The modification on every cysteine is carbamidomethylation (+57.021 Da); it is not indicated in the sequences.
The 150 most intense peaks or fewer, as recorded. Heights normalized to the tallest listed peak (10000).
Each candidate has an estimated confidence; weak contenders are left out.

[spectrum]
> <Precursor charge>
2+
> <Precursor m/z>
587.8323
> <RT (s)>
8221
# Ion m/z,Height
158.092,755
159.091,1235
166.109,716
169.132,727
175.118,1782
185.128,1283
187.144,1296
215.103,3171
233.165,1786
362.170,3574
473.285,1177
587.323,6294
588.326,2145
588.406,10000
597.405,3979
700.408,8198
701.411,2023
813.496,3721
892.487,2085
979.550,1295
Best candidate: VDFILNAQVR [very high, 99%]
Elemental formula: C53H87N15O15; Calculated mass: 1173.6506 Da; Error: -0.5 ppm; Intensity explained: 43%; Bond coverage: 5 of 9
Assignments: y1 (175.118), y4 (473.285), y6 (700.408), y7 (813.496), b2 (215.103), b3 (362.170), y1-17 (158.092), y6 13C (701.411)

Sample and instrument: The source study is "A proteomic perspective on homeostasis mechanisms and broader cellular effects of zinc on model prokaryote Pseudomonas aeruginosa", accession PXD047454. Source species: Pseudomonas aeruginosa PAO1. Digestion: trypsin. The spectra were recorded on Q Exactive.